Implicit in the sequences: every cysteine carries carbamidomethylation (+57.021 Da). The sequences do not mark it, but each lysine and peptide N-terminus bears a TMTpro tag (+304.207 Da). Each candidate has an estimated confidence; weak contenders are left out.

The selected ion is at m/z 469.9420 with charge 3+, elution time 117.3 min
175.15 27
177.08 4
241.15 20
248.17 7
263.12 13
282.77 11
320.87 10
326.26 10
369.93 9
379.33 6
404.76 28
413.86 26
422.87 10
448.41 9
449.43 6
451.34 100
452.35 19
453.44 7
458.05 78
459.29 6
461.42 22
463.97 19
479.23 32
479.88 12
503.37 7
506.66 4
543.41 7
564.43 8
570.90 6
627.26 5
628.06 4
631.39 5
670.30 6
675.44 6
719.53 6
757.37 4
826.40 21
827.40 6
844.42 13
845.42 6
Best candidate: MSFSSLK - highly likely, 95%
Calculated mass: 1406.8089 Da | Order not fixed by the main ion series: M1-F3
Ions assigned:
m/z 451.34: y1 +K
m/z 564.43: y2 +L
m/z 282.77: y2++
m/z 326.26: y3++ +S
m/z 369.93: y4++ +S
m/z 670.30: b3 +MSF
m/z 757.37: b4 +S
m/z 379.33: b4++
m/z 844.42: b5 +S
m/z 422.87: b5++
m/z 479.23: b6++ +L
m/z 826.40: b5-H2O
m/z 413.86: b5-H2O++
m/z 463.97: parent-H2O+++
m/z 452.35: y1 13C
m/z 827.40: b5-H2O 13C
m/z 845.42: b5 13C

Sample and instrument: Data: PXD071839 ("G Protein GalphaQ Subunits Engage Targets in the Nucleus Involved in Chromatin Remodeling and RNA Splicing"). Organism(s): Homo sapiens. Digest: trypsin. Which instrument and fragmentation? Orbitrap Fusion and CID. Fragments were measured at unit resolution, so match them within 0.5 m/z.